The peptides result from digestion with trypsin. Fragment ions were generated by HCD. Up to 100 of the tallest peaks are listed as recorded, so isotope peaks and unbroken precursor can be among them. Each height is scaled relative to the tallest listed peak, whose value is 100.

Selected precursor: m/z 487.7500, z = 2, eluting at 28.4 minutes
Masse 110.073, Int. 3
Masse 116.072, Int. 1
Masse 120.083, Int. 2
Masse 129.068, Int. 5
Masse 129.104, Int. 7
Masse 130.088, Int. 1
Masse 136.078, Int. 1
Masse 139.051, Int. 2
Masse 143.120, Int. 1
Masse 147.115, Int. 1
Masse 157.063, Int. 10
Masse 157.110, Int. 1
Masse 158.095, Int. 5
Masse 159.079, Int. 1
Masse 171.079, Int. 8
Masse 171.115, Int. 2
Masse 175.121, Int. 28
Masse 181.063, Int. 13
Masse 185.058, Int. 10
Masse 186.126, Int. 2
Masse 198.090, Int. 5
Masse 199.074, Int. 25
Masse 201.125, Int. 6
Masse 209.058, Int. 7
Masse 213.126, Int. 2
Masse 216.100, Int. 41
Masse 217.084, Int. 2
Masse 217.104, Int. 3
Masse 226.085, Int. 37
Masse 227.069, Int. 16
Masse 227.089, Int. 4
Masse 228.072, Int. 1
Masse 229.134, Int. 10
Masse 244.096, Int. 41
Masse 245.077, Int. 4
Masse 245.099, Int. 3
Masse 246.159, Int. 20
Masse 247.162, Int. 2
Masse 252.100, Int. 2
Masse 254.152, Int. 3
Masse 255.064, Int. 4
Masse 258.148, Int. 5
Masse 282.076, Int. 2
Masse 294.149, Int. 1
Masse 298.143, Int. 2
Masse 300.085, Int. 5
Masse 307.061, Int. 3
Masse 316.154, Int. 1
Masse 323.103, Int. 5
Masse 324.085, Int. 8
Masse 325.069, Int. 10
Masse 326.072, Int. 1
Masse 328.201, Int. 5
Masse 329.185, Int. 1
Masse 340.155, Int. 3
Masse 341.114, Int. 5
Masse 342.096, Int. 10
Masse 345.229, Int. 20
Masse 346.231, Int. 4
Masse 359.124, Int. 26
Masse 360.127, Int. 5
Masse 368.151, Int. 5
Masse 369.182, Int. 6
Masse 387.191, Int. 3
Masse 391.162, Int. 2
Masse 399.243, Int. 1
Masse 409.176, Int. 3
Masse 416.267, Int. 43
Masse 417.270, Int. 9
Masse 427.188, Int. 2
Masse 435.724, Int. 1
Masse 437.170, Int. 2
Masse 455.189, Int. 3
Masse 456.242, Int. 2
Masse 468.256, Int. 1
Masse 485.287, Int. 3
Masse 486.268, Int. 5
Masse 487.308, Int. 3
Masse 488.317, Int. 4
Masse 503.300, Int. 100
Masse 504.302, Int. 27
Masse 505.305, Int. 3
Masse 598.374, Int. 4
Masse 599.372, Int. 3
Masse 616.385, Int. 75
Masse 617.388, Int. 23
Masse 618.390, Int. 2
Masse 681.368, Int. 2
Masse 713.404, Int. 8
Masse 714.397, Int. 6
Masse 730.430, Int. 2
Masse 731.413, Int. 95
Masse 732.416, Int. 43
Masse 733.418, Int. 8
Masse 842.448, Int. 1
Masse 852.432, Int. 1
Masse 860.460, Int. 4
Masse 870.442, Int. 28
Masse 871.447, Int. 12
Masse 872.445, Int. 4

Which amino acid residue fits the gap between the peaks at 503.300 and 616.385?
It works out to 113.085, which fits leucine or isoleucine (L/I) (residue mass 113.084).

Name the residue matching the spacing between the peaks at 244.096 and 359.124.
Difference 115.028, in line with asparagine (N) with deamidation (residue mass 115.027).

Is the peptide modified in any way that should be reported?
Yes, this peptide has deamidation on N3.

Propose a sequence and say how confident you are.
NEN(+0.98)LSAVAR (0.99)

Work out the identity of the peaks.
y1 = 175.121 | y2 = 246.159 | y3 = 345.229 | y4 = 416.267 | y5 = 503.300 | y6 = 616.385 | y7 = 731.413 | y8 = 860.460 | b2 = 244.096 | b3 = 359.124 | y1-H2O = 157.110 | y1-NH3 = 158.095 | y2-NH3 = 229.134 | y3-NH3 = 328.201 | y4-NH3 = 399.243 | y5-H2O = 485.287 | y6-H2O = 598.374 | y7-H2O = 713.404 | y8-H2O = 842.448 | b2-H2O = 226.085 | b2-NH3 = 227.069 | b3-H2O = 341.114 | b3-NH3 = 342.096 | a2 = 216.100 | int(AV-CO) = 143.120 | int(SA) = 159.079 | int(AV) = 171.115 | int(LS) = 201.125 | int(SAV) = 258.148 | int(N(+0.98)LS-H2O) = 298.143 | int(N(+0.98)LS) = 316.154 | int(SAVA) = 329.185 | int(N(+0.98)LSA) = 387.191 | a2 M+1 = 217.104 | b2-H2O M+1 = 227.089 | b2-NH3 M+1 = 228.072 | b2 M+1 = 245.099 | y2 M+1 = 247.162 | y3 M+1 = 346.231 | b3 M+1 = 360.127 | y4 M+1 = 417.270 | y5 M+1 = 504.302 | y5 M+2 = 505.305 | y6-H2O M+1 = 599.372 | y6 M+1 = 617.388 | y6 M+2 = 618.390 | y7 M+1 = 732.416 | y7 M+2 = 733.418

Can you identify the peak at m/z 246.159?
m/z 246.159 corresponds to y2, i.e. the last 2 residues (AR), charge 1+.

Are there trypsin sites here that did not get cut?
The peptide contains none.